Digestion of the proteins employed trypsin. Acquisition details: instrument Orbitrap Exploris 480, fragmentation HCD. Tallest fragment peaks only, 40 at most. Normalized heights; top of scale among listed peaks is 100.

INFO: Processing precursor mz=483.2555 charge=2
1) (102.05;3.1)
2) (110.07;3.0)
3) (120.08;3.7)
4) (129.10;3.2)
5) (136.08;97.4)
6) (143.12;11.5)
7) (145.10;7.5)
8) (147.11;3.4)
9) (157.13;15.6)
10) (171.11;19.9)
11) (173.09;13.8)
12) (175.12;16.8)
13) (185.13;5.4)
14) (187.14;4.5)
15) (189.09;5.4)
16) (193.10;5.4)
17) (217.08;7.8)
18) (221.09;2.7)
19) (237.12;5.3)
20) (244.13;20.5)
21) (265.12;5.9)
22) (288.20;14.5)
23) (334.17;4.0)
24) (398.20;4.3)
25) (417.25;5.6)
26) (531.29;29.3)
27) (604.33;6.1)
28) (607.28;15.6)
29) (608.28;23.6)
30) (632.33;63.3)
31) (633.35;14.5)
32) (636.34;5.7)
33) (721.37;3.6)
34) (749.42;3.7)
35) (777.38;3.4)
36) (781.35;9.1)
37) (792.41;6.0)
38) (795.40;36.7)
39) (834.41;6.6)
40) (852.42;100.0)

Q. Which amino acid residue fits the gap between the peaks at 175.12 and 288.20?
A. It works out to 113.08, which fits leucine or isoleucine (L/I) (residue mass 113.08).

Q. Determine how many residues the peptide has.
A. Length: 8 residues.

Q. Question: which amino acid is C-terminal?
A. Arginine (R).

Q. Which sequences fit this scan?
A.
1. LGYTNELR | 0.99

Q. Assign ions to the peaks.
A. 175.12 -> y1, 288.20 -> y2, 417.25 -> y3, 531.29 -> y4, 632.33 -> y5, 795.40 -> y6, 398.20 -> y6 2+, 852.42 -> y7, 171.11 -> b2, 334.17 -> b3, 777.38 -> y6-H2O, 834.41 -> y7-H2O, 143.12 -> a2, 193.10 -> int. GY-CO, 221.09 -> int. GY, 237.12 -> int. YT-CO, 265.12 -> int. YT, 102.05 -> E immonium, 136.08 -> Y immonium

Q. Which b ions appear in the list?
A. b2 and b3.

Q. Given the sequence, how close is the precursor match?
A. The deviation from the calculated m/z of 483.2562 is -1.4 ppm.

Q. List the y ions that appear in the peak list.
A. y1, y2, y3, y4, y5, y6 and y7.

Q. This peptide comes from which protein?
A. DUF934 domain-containing protein (RL2291, Q1MGY4, Rhizobium johnstonii), residues 96 to 103 (other genes whose proteins hold it: 14).